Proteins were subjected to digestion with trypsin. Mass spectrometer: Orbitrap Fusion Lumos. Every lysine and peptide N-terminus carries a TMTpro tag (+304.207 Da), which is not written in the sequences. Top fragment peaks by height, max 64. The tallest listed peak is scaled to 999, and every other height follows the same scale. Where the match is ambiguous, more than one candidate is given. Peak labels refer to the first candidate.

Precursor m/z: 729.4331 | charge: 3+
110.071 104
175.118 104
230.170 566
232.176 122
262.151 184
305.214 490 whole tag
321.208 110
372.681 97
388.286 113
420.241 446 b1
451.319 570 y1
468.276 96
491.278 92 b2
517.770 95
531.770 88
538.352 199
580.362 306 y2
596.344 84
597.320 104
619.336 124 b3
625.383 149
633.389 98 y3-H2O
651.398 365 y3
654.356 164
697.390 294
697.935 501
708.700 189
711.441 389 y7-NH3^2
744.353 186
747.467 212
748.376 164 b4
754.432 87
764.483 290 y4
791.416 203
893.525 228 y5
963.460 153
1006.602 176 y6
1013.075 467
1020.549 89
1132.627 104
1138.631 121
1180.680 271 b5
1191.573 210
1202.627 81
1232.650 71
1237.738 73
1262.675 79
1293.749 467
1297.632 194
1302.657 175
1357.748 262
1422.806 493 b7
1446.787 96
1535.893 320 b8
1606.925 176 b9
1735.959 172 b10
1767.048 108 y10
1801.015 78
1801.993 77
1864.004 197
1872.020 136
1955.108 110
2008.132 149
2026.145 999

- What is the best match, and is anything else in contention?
  DAQEKLELAEK, probability 99%

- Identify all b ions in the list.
  b1, b2, b3, b4, b5, b7, b8, b9 and b10.

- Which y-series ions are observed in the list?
  y1, y2, y3, y4, y5, y6 and y10.

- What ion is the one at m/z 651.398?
  Ion: y3. m/z: 651.398. Corresponds to the last 3 residues (AEK), charge 1+.